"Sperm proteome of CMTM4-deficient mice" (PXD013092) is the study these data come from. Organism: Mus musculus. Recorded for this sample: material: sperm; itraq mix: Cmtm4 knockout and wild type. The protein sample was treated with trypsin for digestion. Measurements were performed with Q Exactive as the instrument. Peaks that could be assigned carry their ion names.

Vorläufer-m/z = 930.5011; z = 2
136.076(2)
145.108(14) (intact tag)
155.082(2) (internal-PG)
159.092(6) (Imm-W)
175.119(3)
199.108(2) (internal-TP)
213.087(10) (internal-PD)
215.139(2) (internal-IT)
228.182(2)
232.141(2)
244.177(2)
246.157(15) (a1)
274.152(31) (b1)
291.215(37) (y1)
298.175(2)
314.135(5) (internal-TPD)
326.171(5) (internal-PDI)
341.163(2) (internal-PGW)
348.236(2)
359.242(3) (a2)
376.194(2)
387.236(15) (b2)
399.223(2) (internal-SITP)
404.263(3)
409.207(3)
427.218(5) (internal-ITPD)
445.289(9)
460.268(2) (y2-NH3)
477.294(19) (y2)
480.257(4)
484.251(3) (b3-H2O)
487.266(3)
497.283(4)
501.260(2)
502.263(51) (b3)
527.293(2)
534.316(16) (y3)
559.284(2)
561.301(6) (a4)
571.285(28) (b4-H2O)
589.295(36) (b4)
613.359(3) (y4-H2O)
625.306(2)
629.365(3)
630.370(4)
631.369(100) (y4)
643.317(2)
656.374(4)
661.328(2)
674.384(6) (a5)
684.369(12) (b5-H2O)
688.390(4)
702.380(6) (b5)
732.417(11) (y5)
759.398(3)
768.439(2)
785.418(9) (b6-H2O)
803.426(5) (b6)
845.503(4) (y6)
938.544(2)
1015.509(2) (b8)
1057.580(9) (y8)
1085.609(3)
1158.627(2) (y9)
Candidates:
1) (itraq4)-ELDSITPDITPGWK(itraq4)	very high
Chemical formula: C79[13C]6H134N18[15N]2O26
Monoisotopic mass: 1858.9920 Da
Precursor error: -2.3 ppm
Bond coverage: 12 of 13
Protein: MICOS complex subunit Mic60 (Immt, Q8CAQ8)
Taxon: Mus musculus
Precursor neutral mass: 1858.988 Da